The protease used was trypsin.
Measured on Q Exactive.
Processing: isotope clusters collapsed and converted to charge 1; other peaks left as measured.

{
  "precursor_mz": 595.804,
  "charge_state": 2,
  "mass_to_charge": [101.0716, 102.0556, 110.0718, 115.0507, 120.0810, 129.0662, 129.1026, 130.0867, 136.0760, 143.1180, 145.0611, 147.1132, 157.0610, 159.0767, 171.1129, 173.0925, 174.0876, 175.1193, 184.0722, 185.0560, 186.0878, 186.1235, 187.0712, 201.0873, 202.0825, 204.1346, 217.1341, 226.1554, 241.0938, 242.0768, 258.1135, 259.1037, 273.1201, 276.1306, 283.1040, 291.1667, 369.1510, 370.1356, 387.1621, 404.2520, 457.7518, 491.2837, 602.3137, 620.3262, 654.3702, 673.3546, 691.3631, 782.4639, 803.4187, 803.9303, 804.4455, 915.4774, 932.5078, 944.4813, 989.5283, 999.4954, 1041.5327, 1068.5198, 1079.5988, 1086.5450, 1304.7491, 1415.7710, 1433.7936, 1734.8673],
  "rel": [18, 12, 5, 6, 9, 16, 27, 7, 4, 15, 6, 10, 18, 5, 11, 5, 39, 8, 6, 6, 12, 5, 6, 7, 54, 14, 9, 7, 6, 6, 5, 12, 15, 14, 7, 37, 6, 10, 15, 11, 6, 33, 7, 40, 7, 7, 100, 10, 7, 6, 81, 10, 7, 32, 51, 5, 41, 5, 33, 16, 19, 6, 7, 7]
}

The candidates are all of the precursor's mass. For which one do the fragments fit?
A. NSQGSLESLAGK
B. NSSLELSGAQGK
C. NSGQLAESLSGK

Answer: C
Matched b and y ions stand at 6 for A, 4 for B and 13 for C.

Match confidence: 0.99
Ions assigned:
y7 691.3631
y8 804.4455
b2 202.0825
y10 989.5283
y6 620.3262
a2 174.0876
y3 291.1667
y5 491.2837
y1-H2O 129.1026
immonium Q 101.0716
SGQ internal 273.1201
b4 387.1621
y2 204.1346
GQ internal 186.0878
immonium E 102.0556
b3 259.1037
y4 404.2520
y9-NH3 915.4774
y1 147.1132
b4-NH3 370.1356
AE internal 201.0873
y6-H2O 602.3137
y9 932.5078
y1-NH3 130.0867
y7-H2O 673.3546
SG internal 145.0611
b2-H2O 184.0722
b2-NH3 185.0560
b4-H2O 369.1510
y9-H2O(2+) 457.7518
b3-H2O 241.0938
b3-NH3 242.0768
y2-H2O 186.1235
AE-CO internal 173.0925